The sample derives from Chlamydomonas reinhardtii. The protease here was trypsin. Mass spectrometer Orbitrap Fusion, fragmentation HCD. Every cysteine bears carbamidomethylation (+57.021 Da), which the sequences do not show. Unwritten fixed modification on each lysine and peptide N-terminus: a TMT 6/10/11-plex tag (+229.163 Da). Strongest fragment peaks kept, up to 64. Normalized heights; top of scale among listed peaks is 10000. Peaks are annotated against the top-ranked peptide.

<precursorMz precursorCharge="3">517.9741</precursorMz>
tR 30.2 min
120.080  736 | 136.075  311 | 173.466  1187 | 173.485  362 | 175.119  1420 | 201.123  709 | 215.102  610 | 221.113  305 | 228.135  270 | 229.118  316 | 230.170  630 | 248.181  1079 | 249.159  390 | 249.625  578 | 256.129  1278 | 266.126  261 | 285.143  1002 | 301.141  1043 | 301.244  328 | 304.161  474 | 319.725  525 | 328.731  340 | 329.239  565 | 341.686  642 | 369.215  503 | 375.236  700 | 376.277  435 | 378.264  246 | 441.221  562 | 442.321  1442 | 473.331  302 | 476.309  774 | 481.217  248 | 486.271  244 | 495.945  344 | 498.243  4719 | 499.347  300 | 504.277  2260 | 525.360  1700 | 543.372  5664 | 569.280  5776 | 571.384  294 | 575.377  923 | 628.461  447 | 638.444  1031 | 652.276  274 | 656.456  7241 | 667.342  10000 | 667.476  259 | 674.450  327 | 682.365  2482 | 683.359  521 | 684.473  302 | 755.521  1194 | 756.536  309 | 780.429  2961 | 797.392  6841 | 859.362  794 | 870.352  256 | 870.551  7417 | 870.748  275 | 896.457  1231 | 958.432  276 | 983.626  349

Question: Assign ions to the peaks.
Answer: {"175.119": "y1 +R", "304.161": "y2 +E", "441.221": "y3 +H", "221.113": "y3^2+", "498.243": "y4 +G", "249.625": "y4^2+", "569.280": "y5 +A", "285.143": "y5^2+", "682.365": "y6 +L", "341.686": "y6^2+", "797.392": "y7 +D", "896.457": "y8 +V", "329.239": "b1 +V", "442.321": "b2 +L", "543.372": "b3 +T", "656.456": "b4 +L", "755.521": "b5 +V", "870.551": "b6 +D", "481.217": "y4-NH3", "525.360": "b3-H2O", "638.444": "b4-H2O", "301.244": "a1", "628.461": "a4", "201.123": "DL-CO internal", "215.102": "VD internal", "229.118": "DL internal", "266.126": "AGH internal", "230.170": "cleaved tag"}

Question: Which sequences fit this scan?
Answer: VLTLVDLAGHER 99%

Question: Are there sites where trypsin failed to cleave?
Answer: Count: 0.

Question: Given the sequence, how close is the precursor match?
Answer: Expected m/z 517.9734; deviation +1.4 ppm.

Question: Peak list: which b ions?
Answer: b1, b2, b3, b4, b5 and b6.